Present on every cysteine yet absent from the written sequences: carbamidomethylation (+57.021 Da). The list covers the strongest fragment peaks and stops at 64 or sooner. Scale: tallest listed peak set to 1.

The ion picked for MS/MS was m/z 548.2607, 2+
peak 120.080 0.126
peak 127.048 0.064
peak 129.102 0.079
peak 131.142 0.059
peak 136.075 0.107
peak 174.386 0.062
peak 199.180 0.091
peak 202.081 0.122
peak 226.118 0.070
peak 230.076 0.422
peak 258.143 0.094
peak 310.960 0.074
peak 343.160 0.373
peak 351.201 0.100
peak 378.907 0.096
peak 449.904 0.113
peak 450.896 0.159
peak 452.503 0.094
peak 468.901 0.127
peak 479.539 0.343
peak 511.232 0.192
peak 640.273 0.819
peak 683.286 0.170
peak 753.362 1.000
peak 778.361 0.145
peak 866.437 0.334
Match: NDLIECGFK (0.98)
Formula: C47H74N12O16S; Calculated mass: 1094.5066 Da; Error: +0.2 ppm; Share of listed intensity explained: 66%; Backbone bonds with an ion: 5 of 8; Precursor neutral mass: 1094.507 Da; Stretches of unproven order: N1-D2, G7-K9
Fragment assignments:
y6: 753.362
y5: 640.273
b2: 230.076
b3: 343.160
y7: 866.437
y4: 511.232
Imm-F: 120.080
a2: 202.081
y3: 351.201
y1-H2O: 129.102

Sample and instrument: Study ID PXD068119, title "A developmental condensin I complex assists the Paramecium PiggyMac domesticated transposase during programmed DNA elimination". The sample under study is from Paramecium tetraurelia. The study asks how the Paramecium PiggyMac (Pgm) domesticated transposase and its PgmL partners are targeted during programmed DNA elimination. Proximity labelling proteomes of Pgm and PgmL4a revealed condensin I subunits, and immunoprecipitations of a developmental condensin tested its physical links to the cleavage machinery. The sample was digested using trypsin. MS/MS acquired on timsTOF Pro 2.